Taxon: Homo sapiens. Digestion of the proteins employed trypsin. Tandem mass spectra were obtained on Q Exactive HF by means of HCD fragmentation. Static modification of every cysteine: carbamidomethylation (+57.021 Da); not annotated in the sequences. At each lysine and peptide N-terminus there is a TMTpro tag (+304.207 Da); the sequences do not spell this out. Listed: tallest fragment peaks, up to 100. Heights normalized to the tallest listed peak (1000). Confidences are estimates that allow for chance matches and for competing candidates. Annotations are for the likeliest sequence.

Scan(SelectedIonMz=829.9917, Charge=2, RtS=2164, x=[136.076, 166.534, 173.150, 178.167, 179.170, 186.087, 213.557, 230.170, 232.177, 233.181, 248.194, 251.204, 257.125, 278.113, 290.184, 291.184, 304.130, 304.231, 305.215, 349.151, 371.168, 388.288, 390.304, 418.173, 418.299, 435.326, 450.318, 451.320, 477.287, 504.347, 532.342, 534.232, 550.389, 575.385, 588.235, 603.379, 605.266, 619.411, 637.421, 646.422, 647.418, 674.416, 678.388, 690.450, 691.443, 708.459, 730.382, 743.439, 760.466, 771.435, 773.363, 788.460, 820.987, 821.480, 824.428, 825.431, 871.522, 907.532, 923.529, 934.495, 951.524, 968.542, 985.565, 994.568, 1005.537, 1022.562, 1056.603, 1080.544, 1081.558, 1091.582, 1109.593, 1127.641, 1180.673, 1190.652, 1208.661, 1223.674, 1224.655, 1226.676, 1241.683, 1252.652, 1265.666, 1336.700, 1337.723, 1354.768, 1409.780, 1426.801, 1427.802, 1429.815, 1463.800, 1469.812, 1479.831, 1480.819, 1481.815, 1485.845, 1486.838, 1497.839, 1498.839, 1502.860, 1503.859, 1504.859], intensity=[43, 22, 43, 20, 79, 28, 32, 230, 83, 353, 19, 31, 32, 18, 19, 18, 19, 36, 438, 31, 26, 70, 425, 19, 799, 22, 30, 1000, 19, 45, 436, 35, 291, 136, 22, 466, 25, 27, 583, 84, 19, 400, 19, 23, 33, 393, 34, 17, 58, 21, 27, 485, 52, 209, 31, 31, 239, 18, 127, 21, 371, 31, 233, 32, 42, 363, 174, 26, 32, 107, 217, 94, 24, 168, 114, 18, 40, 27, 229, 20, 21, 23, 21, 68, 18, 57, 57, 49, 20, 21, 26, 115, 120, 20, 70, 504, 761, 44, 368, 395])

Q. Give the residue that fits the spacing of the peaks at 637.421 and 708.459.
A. A difference of 71.038 is observed; it matches alanine (A), residue mass 71.037.

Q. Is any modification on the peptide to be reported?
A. None.

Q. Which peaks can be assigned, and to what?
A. Imm-Y (136.076), internal-NA (186.087), internal-NAA (257.125), internal-NY (278.113), cleaved tag (305.215), internal-ANY (349.151), internal-NAAN (371.168), a1 (390.304), b1 (418.299), y1 (451.320), a2 (504.347), b2 (532.342), y2 (550.389), a3 (575.385), b3 (603.379), y3-H2O (619.411), y3 (637.421), a4 (646.422), b4 (674.416), y4-H2O (690.450), y4 (708.459), a5 (760.466), b5-NH3 (771.435), b5 (788.460), precursor-H2O++ (820.987), precursor-NH3++ (821.480), y5 (871.522), a6 (923.529), b6-NH3 (934.495), b6 (951.524), y6-NH3 (968.542), y6 (985.565), a7 (994.568), b7-NH3 (1005.537), b7 (1022.562), y7 (1056.603), b8-H2O (1091.582), b8 (1109.593), y8 (1127.641), a9 (1180.673), b9-H2O (1190.652), b9 (1208.661), y9-H2O (1223.674), y9-NH3 (1224.655), y9 (1241.683)

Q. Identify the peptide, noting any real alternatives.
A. INAANYASVK
Probability: 0.99

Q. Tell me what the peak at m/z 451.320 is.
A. At m/z 451.320 the ion is y1, which denotes the last residue (K), charge 1+.

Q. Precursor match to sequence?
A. The error is +2.4 ppm relative to the theoretical m/z of 829.9897.

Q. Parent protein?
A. Putative protein-lysine deacylase ABHD14B (ABHD14B, Q96IU4), residues 142 to 151.